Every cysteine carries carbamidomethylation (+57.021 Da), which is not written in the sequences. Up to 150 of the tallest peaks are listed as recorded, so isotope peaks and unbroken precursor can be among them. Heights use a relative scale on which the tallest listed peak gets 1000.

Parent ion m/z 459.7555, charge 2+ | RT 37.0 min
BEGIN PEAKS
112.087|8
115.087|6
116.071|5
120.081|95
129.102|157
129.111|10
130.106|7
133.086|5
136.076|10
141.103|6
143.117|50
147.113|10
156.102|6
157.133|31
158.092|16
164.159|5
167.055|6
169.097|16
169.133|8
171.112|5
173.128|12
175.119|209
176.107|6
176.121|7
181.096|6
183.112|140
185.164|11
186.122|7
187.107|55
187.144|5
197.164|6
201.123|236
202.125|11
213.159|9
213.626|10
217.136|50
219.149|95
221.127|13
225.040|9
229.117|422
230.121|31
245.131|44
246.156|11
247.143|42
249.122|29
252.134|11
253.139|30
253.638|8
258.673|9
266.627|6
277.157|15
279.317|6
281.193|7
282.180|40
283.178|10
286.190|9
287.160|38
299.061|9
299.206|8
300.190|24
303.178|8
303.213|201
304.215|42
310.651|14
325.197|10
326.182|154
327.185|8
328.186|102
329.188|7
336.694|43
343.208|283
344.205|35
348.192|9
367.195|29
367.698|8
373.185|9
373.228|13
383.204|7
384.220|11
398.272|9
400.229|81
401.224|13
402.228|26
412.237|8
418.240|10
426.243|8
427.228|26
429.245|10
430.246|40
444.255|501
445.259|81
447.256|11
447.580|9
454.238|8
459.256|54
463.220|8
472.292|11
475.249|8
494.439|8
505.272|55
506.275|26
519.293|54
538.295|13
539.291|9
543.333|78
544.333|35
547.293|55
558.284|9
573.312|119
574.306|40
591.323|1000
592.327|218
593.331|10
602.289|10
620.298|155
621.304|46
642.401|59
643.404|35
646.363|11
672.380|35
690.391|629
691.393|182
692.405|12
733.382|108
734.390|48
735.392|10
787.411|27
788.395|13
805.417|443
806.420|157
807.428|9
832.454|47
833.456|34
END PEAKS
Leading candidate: LDVFTPAR (99%)
Molecular formula: C42H67N11O12 | Monoisotopic mass: 917.4971 Da | Mass error: -0.7 ppm | Matched intensity: 69% | Protein match: Mitogen-activated protein kinase 14 (MAPK14, Q16539) | Protein positions: 87-94 | Protein's organism: Homo sapiens | Residues whose order the peaks leave open: none
Identified fragments:
m/z 175.12: y(1) +R
m/z 246.16: y(2) +A
m/z 343.21: y(3) +P
m/z 444.26: y(4) +T
m/z 591.32: y(5) +F
m/z 690.39: y(6) +V
m/z 805.42: y(7) +D
m/z 229.12: b(2) +LD
m/z 328.19: b(3) +V
m/z 475.25: b(4) +F
m/z 158.09: y(1)-NH3
m/z 325.20: y(3)-H2O
m/z 326.18: y(3)-NH3
m/z 426.24: y(4)-H2O
m/z 427.23: y(4)-NH3
m/z 213.63: y(4)-H2O(2+)
m/z 573.31: y(5)-H2O
m/z 287.16: y(5)-H2O(2+)
m/z 672.38: y(6)-H2O
m/z 336.69: y(6)-H2O(2+)
m/z 787.41: y(7)-H2O
m/z 788.40: y(7)-NH3
m/z 201.12: a(2)
m/z 300.19: a(3)
m/z 447.26: a(4)
m/z 141.10: int PA-CO
m/z 169.10: int PA
m/z 219.15: int VF-CO
m/z 221.13: int FT-CO
m/z 247.14: int VF
m/z 249.12: int FT
m/z 348.19: int VFT
m/z 463.22: int DVFT
m/z 112.09: R-NH3 immonium
m/z 120.08: F immonium
m/z 176.12: y(1)+i
m/z 202.13: a(2)+i
m/z 230.12: b(2)+i
m/z 327.19: y(3)-NH3+i
m/z 329.19: b(3)+i
m/z 445.26: y(4)+i
m/z 592.33: y(5)+i
m/z 593.33: y(5)+2i
m/z 691.39: y(6)+i
m/z 806.42: y(7)+i
m/z 807.43: y(7)+2i

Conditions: The sample comes from Homo sapiens. Spectra were acquired by HCD fragmentation.